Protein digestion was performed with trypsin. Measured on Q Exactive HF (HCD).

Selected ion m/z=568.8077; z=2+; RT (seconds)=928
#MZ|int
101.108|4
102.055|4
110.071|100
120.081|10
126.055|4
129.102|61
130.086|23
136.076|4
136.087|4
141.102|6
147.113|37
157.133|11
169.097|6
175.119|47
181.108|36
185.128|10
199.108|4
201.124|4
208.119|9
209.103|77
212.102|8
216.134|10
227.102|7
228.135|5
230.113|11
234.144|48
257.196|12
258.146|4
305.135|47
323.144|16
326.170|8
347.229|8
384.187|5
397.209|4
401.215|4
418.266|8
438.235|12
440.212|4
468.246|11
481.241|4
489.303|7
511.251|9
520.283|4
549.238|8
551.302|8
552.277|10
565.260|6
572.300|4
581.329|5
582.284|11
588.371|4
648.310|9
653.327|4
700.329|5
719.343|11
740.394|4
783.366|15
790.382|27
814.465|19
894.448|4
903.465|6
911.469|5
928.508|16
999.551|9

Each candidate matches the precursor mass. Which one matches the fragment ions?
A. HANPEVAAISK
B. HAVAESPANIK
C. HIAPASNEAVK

Answer: A (HANPEVAAISK). The matched b and y ions number 16 for A, 4 for B and 2 for C.

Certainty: 0.99
Annotation: imm K 101.108 | imm E 102.055 | imm H 110.071 | y1-H2O 129.102 | y1-NH3 130.086 | y1 147.113 | internal-AI-CO 157.133 | a2 181.108 | internal-AI 185.128 | internal-PE-CO 199.108 | internal-IS 201.124 | b2 209.103 | internal-NP 212.102 | y2-H2O 216.134 | internal-PE 227.102 | y2 234.144 | b3-H2O 305.135 | b3 323.144 | internal-PEV 326.170 | y3 347.229 | internal-PEVA 397.209 | y4 418.266 | internal-NPEV 440.212 | internal-PEVAA 468.246 | y5 489.303 | b5 549.238 | internal-PEVAAI 581.329 | y6 588.371 | b6 648.310 | b7 719.343 | b8 790.382 | y8 814.465 | b9 903.465 | y9 928.508 | y10 999.551